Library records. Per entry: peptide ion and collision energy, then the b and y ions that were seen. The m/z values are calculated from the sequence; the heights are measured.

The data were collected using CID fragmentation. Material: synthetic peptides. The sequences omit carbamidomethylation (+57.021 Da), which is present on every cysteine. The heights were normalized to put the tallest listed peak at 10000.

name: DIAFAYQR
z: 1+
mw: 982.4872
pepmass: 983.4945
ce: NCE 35
Peak|MZ|norm. int.|label
1|300.155|100|b3
2|447.224|200|b4
3|466.241|100|y3
4|518.261|400|b5
5|537.278|300|y4
6|681.324|300|b6
7|684.346|200|y5
8|755.383|400|y6
9|868.468|10000|y7
$$$$

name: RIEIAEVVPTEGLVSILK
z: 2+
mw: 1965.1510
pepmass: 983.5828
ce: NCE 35
Peak|MZ|norm. int.|label
1|373.281|200|y3
2|399.235|400|b3
3|460.313|800|y4
4|480.292|300|y9(2+)
5|504.298|100|b9(2+)
6|512.319|400|b4
7|554.822|100|b10(2+)
8|559.381|500|y5
9|583.356|200|b5
10|647.854|1000|b12(2+)
11|672.465|300|y6
12|692.408|200|y13(2+)
13|704.396|700|b13(2+)
14|712.399|1100|b6
15|729.487|1000|y7
16|753.930|300|b14(2+)
17|784.469|400|y15(2+)
18|797.446|600|b15(2+)
19|811.467|1899|b7
20|848.990|400|y16(2+)
21|853.988|700|b16(2+)
22|858.529|200|y8
23|905.532|400|y17(2+)
24|910.536|10000|b8
25|959.577|700|y9
26|1056.630|3101|y10
27|1108.636|400|b10
28|1155.698|500|y11
29|1237.679|1400|b11
30|1254.767|200|y12
31|1294.700|700|b12
32|1407.784|800|b13
33|1454.846|100|y14
34|1506.853|1100|b14
35|1567.931|200|y15
36|1593.885|400|b15
37|1706.969|500|b16
38|1820.053|400|b17
$$$$